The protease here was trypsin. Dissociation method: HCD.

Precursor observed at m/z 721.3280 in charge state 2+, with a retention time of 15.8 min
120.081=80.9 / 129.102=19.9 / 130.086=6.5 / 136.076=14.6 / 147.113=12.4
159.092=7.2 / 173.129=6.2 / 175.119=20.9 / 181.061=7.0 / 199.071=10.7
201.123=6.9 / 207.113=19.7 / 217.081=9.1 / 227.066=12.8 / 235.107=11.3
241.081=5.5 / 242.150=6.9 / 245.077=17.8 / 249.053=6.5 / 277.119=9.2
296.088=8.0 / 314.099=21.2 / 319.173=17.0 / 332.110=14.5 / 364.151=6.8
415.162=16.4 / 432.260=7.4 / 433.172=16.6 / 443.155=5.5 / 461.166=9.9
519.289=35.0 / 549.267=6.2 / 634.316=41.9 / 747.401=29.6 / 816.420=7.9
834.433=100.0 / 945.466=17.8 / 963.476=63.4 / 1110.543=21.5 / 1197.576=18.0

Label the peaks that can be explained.
120.08: immonium F
173.13: internal SL-CO
175.12: y1
201.12: internal SL
207.11: internal SF-CO
217.08: a2
227.07: b2-H2O
235.11: internal SF
245.08: b2
277.12: internal FE
314.10: b3-H2O
319.17: y3
332.11: b3
364.15: internal SFE
432.26: y4
461.17: b4-H2O
519.29: y5
634.32: y6
747.40: y7
816.42: y8-H2O
834.43: y8
945.47: y9-H2O
963.48: y9
1110.54: y10
1197.58: y11

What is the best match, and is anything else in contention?
EDSFESLDSLGSR (confident, 99%)